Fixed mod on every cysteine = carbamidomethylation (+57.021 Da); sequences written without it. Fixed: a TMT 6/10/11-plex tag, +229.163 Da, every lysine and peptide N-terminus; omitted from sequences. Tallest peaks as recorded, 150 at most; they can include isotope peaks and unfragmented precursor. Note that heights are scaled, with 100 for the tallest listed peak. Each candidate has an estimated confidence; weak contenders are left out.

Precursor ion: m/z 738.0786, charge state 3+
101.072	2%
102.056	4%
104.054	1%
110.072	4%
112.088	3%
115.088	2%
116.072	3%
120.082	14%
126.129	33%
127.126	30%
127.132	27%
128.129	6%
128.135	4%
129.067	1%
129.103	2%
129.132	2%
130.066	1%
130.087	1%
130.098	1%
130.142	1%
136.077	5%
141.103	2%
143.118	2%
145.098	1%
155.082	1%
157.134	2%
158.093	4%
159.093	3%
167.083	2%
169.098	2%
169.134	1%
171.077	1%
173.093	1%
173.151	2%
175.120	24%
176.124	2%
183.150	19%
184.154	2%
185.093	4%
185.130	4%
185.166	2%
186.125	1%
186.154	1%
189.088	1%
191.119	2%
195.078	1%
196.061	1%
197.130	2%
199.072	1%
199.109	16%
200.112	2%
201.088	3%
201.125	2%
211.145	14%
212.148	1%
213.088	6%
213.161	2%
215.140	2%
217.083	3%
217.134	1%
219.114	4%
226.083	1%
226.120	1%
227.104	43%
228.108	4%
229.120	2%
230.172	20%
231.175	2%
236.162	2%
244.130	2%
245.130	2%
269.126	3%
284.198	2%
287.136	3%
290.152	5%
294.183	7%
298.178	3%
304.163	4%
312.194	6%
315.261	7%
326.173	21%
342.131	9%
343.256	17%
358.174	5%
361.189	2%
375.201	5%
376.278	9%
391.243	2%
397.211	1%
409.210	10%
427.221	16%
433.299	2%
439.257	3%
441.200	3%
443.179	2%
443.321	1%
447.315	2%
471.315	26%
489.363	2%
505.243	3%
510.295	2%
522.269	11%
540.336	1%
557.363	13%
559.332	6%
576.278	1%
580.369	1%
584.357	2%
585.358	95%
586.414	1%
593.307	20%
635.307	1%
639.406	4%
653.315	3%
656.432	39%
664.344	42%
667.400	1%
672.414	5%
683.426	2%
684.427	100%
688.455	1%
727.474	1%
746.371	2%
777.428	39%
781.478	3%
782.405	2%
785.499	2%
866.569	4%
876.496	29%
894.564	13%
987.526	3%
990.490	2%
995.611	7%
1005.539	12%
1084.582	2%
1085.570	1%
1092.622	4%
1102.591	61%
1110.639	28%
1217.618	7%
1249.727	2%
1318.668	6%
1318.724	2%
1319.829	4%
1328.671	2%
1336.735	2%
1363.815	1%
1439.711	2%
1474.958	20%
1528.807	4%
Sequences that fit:
- LQNVPLTDPEVIAAFAER (0.99)
Calculated mass: 2211.2102 Da | Backbone bonds with an ion: 17 of 17 | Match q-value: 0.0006 | Protein: Phosphoribosylamine--glycine ligase (purD, Q0KD60) | Protein positions: 43-60 | Organism: Cupriavidus necator | Measured neutral mass: 2211.214 Da
Peaks accounted for:
175.120	y1+
304.163	y2+
375.201	y3+
522.269	y4+
593.307	y5+
664.344	y6+
777.428	y7+
876.496	y8+
1005.539	y9+
1102.591	y10+
1217.618	y11+
1318.668	y12+
1528.807	y14+
343.256	b1+
471.315	b2+
585.358	b3+
684.427	b4+
781.478	b5+
894.564	b6+
995.611	b7+
1110.639	b8+
1336.735	b10+
158.093	y1-NH3+
287.136	y2-NH3+
358.174	y3-NH3+
505.243	y4-NH3+
576.278	y5-NH3+
987.526	y9-H2O+
1084.582	y10-H2O+
1085.570	y10-NH3+
667.400	b4-NH3+
1092.622	b8-H2O+
1318.724	b10-H2O+
315.261	a1+
443.321	a2+
557.363	a3+
656.432	a4+
866.569	a6+
157.134	int. IA-CO
169.134	int. VP-CO
173.093	int. AE-CO
183.150	int. PL-CO
185.093	int. DP-CO
185.130	int. IA
185.166	int. VI-CO
189.088	int. TD-CO
191.119	int. AF-CO
197.130	int. VP
199.072	int. TD-H2O
199.109	int. PE-CO
201.088	int. AE
201.125	int. EV-CO
211.145	int. PL
213.088	int. DP
213.161	int. VI
215.140	int. LT
217.083	int. TD
219.114	int. AF
227.104	int. PE
229.120	int. EV
284.198	int. VIA
290.152	int. AAF
294.183	int. PLT-H2O
312.194	int. PLT
326.173	int. PEV
342.131	int. DPE
361.189	int. AAFA
427.221	int. PLTD
439.257	int. PEVI
441.200	int. DPEV
443.179	int. TDPE
510.295	int. PEVIA
653.315	int. PLTDPE
101.072	Q immonium
102.056	E immonium
112.088	R-NH3 immonium
120.082	F immonium
230.172	intact tag
126.129	tag reporter
127.126	tag reporter
127.132	tag reporter
128.129	tag reporter
128.135	tag reporter
129.132	tag reporter
130.142	tag reporter
176.124	y1+ M+1
184.154	int. PL-CO M+1
200.112	int. PE-CO M+1
212.148	int. PL M+1
228.108	int. PE M+1
231.175	intact tag M+1

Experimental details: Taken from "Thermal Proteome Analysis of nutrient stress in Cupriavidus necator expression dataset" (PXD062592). The sample was taken from Cupriavidus necator H16. Experimental condition: strain: H16; material: cells. Enzymatic digestion was performed using trypsin. Measurements were performed with Q Exactive as the instrument. Multiply charged fragments may be listed at their singly charged m/z, since the data were charge-deconvoluted.